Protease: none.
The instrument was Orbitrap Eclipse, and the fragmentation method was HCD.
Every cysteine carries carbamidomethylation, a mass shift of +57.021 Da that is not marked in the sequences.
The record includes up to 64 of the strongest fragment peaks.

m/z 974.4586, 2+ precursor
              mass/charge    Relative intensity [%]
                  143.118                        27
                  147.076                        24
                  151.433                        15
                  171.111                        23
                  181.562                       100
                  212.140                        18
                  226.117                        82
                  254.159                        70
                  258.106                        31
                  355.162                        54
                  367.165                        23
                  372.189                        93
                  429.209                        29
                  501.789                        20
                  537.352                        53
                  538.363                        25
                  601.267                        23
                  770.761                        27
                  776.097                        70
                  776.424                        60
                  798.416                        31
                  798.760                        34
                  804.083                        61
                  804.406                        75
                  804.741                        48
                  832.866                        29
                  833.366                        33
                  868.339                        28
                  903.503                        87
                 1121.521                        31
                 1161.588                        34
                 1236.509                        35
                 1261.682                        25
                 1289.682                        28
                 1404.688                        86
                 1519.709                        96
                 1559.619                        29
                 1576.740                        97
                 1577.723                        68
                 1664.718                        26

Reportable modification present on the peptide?
Modifications to report: none.

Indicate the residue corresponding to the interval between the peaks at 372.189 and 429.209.
The spacing comes out at 57.020. That corresponds to glycine (G), residue mass 57.021.

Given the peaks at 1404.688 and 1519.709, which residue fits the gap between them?
They sit 115.021 apart, and that matches aspartate (D) (residue mass 115.027).

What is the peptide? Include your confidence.
1. GLLPRPPGDSGNQDDGPQQ - secure, 99%

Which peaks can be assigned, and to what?
y_1 (147.076) | y_3 (372.189) | y_4 (429.209) | y_16 (1664.718) | y_16^2 (832.866) | b_2 (171.111) | b_5 (537.352) | b_9 (903.503) | b_12 (1161.588) | b_13 (1289.682) | b_14 (1404.688) | b_15 (1519.709) | b_16 (1576.740) | y_2-NH3 (258.106) | y_3-NH3 (355.162) | a_2 (143.118) | int PQ (226.117) | int PR (254.159) | y_16^2+i (833.366)

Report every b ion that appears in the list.
b2, b5, b9, b12, b13, b14, b15 and b16.